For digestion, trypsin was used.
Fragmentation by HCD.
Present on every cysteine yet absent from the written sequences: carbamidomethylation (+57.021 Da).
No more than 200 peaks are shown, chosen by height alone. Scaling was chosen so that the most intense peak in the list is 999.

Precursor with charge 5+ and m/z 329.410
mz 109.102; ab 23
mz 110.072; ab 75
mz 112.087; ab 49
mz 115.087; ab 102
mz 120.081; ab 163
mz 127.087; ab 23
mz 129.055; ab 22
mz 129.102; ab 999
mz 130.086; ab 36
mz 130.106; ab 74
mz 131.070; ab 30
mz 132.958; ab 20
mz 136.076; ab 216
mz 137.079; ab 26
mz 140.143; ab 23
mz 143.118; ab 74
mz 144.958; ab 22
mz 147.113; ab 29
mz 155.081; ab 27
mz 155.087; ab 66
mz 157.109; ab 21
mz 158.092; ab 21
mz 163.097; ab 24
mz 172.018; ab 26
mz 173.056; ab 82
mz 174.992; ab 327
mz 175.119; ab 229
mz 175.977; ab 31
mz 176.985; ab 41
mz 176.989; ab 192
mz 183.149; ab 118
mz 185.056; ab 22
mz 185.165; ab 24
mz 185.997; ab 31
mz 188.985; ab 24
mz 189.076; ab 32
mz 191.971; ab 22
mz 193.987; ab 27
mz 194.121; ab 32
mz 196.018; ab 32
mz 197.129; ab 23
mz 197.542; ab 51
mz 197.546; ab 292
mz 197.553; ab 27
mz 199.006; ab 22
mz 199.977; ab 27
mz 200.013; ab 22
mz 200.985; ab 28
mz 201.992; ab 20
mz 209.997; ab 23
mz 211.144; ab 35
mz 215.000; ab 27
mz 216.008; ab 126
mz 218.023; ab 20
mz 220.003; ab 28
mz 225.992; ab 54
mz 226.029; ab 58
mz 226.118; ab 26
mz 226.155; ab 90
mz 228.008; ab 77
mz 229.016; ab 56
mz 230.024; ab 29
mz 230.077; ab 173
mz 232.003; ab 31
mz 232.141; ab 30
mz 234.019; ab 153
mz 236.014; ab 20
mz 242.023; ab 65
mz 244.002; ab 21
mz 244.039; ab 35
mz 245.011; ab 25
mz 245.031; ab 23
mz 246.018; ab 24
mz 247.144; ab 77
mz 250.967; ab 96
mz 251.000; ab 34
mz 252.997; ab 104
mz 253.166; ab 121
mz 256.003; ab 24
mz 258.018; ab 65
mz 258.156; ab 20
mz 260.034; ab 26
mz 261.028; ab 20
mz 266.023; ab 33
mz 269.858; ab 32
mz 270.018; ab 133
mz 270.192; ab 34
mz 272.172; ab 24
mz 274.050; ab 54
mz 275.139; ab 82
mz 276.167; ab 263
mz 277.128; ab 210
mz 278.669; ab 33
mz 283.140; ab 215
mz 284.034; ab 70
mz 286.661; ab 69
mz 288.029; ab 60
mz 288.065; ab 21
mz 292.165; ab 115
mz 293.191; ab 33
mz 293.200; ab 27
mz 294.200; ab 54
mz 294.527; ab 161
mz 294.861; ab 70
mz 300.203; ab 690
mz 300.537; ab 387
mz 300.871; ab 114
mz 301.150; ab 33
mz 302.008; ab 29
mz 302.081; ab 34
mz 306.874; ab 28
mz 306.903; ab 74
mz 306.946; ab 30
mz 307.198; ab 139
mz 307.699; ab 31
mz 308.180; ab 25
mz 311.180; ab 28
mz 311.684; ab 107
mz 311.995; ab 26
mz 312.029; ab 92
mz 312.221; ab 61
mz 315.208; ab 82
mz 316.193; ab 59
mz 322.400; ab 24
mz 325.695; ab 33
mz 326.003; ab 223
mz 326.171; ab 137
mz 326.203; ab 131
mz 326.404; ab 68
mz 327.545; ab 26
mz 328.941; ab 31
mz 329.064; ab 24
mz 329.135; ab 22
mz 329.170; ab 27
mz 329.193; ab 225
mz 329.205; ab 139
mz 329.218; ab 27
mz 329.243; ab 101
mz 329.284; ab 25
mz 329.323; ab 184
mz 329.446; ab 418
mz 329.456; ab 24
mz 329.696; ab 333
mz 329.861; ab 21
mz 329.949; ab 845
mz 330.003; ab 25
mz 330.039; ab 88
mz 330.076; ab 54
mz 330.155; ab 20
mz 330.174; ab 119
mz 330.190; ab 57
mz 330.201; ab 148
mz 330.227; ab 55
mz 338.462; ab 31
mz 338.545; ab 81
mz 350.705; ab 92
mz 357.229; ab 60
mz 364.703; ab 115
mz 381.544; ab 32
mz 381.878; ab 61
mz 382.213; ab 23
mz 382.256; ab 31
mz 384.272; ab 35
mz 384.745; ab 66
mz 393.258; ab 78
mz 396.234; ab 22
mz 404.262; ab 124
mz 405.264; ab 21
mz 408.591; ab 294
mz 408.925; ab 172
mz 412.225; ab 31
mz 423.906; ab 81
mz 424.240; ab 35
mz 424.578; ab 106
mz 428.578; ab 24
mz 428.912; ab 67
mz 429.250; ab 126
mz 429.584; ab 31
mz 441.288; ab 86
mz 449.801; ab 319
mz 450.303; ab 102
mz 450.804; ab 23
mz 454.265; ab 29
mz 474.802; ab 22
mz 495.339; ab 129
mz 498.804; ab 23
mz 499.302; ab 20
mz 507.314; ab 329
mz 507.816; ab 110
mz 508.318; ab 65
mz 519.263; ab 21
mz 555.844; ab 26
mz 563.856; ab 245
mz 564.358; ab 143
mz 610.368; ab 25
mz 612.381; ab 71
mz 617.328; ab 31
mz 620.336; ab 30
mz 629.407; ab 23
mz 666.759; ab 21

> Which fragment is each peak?
175.119: y1 +R
276.167: y2 +T
404.262: y3 +K
629.407: y5 +PK
315.208: y5(2+)
393.258: y6(2+) +R
449.801: y7(2+) +L
300.203: y7(3+)
507.314: y8(2+) +D
338.545: y8(3+)
563.856: y9(2+) +L
612.381: y10(2+) +P
408.591: y10(3+)
292.165: b2 +KY
157.109: y1-H2O
158.092: y1-NH3
258.156: y2-H2O
194.121: y3-NH3(2+)
384.745: y6-NH3(2+)
441.288: y7-NH3(2+)
275.139: b2-NH3
364.703: b6-NH3(2+)
498.804: b8-H2O(2+)
326.003: precursor-NH3(5+)
326.171: int(PLD)
382.256: int(RPK)
454.265: int(KPLD)
495.339: int(LRPK)
112.087: imm. R-NH3
136.076: imm. Y
137.079: imm. Y iso1
300.537: y7(3+) iso1
300.871: y7(3+) iso2
326.203: precursor-NH3(5+) iso1
326.404: precursor-NH3(5+) iso2
405.264: y3 iso1
408.925: y10(3+) iso1
450.303: y7(2+) iso1
450.804: y7(2+) iso2
499.302: b8-H2O(2+) iso1
507.816: y8(2+) iso1
508.318: y8(2+) iso2
564.358: y9(2+) iso1

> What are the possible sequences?
KYKPLDLRPKKTR (confidence 0.99)

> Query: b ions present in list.
b2.

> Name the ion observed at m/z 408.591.
The signal at m/z 408.591 corresponds to y10(3+), namely the last 10 residues (PLDLRPKKTR), charge 3+.

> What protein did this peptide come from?
Large ribosomal subunit protein uL29 (RPL35, P42766), residues 77 to 89.

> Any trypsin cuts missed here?
The count is 3, after K1, K10 and K11.